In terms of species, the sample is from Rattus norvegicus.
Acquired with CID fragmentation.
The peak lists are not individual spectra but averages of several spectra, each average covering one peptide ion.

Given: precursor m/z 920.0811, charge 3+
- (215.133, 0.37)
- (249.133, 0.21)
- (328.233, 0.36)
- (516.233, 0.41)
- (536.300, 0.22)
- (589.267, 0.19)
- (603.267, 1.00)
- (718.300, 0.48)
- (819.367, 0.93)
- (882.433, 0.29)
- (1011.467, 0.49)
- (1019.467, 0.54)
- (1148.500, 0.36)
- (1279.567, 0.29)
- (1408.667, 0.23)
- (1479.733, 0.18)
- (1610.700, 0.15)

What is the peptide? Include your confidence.
TILYFDEEPELEMESLTDSPEDR
P(correct): 99%

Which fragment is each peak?
- b(2), 215.133
- b(3), 328.233
- y(4), 516.233
- y(5), 603.267
- y(6), 718.300
- y(7), 819.367
- b(7), 882.433
- b(8), 1011.467
- y(9), 1019.467
- y(10), 1148.500
- y(11), 1279.567
- b(12), 1479.733
- b(13), 1610.700

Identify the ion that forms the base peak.
That peak, m/z 603.267, is y(5): the last 5 residues (SPEDR), charge 1+.